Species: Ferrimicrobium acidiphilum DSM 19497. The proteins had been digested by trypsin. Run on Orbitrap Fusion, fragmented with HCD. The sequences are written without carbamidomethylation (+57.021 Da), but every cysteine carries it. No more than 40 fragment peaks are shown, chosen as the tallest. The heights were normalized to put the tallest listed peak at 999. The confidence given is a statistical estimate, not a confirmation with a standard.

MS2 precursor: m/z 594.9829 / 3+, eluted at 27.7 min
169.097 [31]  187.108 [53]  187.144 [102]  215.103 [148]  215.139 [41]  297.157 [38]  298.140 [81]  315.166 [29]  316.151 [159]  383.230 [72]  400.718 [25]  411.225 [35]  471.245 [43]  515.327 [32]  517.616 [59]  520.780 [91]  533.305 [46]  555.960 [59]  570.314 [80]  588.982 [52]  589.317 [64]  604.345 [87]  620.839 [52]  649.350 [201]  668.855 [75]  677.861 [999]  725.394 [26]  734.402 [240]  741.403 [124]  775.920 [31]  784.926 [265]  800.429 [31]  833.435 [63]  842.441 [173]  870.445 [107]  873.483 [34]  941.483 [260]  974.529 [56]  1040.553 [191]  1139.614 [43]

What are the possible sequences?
{"VDTLGGTVVAEHASLASR": "99%"}

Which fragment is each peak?
677.861: y14^2; 784.926: y16^2; 941.483: y9; 734.402: y15^2; 649.350: y13^2; 1040.553: y10; 842.441: y17^2; 316.151: b3; 215.103: b2; 741.403: y7; 870.445: y8; 187.144: TL-CO internal; 520.780: y10^2; 604.345: y6; 298.140: b3-H2O; 570.314: y11^2; 668.855: y14-H2O^2; 589.317: prec-H2O^3 M+1; 833.435: y17-H2O^2; 187.108: a2; 620.839: y12^2; 588.982: prec-H2O^3; 533.305: y5; 1139.614: y11; 471.245: y9^2; 215.139: TL internal; 411.225: b4-H2O; 775.920: y16-H2O^2; 315.166: GGTV internal

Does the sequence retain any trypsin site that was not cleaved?
Zero.

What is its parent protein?
Baseplate J-like protein (FEAC_09190, A0A0D8FY67), residues 283 to 300.

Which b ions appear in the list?
b2 and b3.